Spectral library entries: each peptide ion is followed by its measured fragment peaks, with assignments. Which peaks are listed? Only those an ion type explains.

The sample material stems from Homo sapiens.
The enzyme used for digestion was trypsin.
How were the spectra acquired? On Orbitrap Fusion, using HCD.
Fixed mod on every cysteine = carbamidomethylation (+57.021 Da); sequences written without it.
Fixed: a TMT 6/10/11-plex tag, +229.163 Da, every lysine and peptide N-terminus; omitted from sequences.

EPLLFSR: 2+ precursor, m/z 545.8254
[230.169,999] = whole tag
[175.118,639] = y1
[732.437,555] = y6
[120.080,456] = imm(F)
[359.212,451] = b1
[569.348,385] = b3
[682.431,381] = b4
[331.216,264] = a1
[211.144,205] = int. PL
[158.092,187] = y1-NH3
[324.227,147] = int. PLL
[245.124,143] = y2-NH3
[456.264,94] = b2
[541.353,84] = a3
[183.148,82] = int. PL-CO
[829.496,73] = b5
[392.190,71] = y3-NH3
[262.149,57] = y2
[409.217,52] = y3
[522.303,49] = y4
[471.297,47] = int. PLLF
[536.820,39] = precursor-H2O 2+
[358.211,39] = y6-NH3 2+
Probability: 0.99

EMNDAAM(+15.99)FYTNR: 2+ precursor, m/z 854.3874
[822.387,999] = precursor-CH4SO 2+
[719.322,619] = b4
[230.170,565] = whole tag
[925.453,451] = y8-CH4SO
[861.397,407] = b6
[175.119,398] = y1
[359.212,388] = b1
[120.081,286] = imm(F)
[331.218,271] = a1
[790.360,256] = b5
[944.432,256] = b7-CH4SO
[136.075,235] = imm(Y)
[1285.561,175] = y11-CH4SO
[289.161,169] = y2
[373.182,149] = y3-NH3
[272.135,148] = y2-NH3
[490.253,131] = b2
[1091.502,129] = b8-CH4SO
[1154.523,115] = y10-CH4SO
[604.294,104] = b3
[700.340,101] = y5
[691.328,97] = a4
[158.092,82] = y1-NH3
[833.400,76] = a6
[553.273,75] = y4
[783.378,71] = y6-CH4SO
[1040.473,66] = y9-CH4SO
[576.303,65] = a3
[536.246,64] = y4-NH3
[390.208,62] = y3
[1008.433,59] = b7
[918.421,57] = y7
[683.316,52] = y5-NH3
Probability: 0.99

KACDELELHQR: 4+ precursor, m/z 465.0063
[467.264,999] = b4 2+
[175.118,832] = y1
[531.783,762] = b5 2+
[230.170,550] = whole tag
[440.234,379] = y3
[652.848,218] = b7 2+
[553.318,195] = y4
[303.178,189] = y2
[588.326,189] = b6 2+
[158.092,184] = y1-NH3
[220.621,182] = y3 2+
[409.751,166] = b3 2+
[682.369,165] = y5
[286.150,114] = y2-NH3
[329.737,112] = b2 2+
Probability: 0.99

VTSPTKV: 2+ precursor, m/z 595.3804
[230.169,999] = whole tag
[861.524,460] = y6
[673.443,447] = y4
[301.243,367] = a1
[329.237,364] = b1
[517.315,320] = b3
[430.285,218] = b2
[760.474,215] = y5
[475.343,109] = y2
[536.840,70] = b6 2+
[489.325,61] = a3
[715.421,51] = b5
[576.387,42] = y3
[499.309,35] = b3-H2O
[843.516,27] = y6-H2O
[643.391,22] = int. SPTK
Probability: 0.99